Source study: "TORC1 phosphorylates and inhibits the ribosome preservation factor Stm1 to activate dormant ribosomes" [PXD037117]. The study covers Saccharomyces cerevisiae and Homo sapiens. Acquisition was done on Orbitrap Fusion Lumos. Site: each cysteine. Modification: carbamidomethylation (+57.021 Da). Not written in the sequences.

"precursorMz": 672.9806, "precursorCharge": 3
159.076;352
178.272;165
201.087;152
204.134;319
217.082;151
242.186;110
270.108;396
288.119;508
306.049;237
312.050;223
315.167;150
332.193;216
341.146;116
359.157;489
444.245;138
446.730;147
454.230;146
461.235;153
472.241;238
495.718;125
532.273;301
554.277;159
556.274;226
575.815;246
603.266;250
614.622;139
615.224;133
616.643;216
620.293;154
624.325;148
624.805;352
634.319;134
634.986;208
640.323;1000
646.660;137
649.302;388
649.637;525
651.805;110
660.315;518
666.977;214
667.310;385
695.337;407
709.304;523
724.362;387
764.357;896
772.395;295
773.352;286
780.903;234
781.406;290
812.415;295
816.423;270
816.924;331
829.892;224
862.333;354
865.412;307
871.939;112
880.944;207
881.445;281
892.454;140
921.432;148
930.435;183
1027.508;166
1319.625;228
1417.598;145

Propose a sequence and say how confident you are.
- ASEALKPDSQKS[+79.9663]YAEQGK: 0.99

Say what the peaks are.
y2 204.134
y3 332.193
y4 461.235
y5 532.273
y6 695.337
y7 862.333
y8(2+) 495.718
y10(2+) 603.266
y12 1417.598
y12(2+) 709.304
y13(2+) 773.352
y14(2+) 829.892
y15(2+) 865.412
y16(3+) 620.293
y17(3+) 649.302
b2 159.076
b3 288.119
b4 359.157
b5 472.241
b8 812.415
b10 1027.508
y3-17 315.167
y7-98 764.357
y8-98 892.454
y8-98(2+) 446.730
y10-98(2+) 554.277
y12-98 1319.625
y12-98(2+) 660.315
y13-98(2+) 724.362
y14-98(2+) 780.903
y15-98(2+) 816.423
y16-98(2+) 880.944
b3-18 270.108
b4-18 341.146
b5-18 454.230
a5 444.245
precursor-98(3+) 640.323
precursor-18(3+) 666.977
precursor-17(3+) 667.310
internal EA 201.087
internal SE 217.082
internal LK 242.186
internal PDSQK 556.274
y17(3+)+i 649.637
y14-98(2+)+i 781.406
y15-98(2+)+i 816.924
y16-98(2+)+i 881.445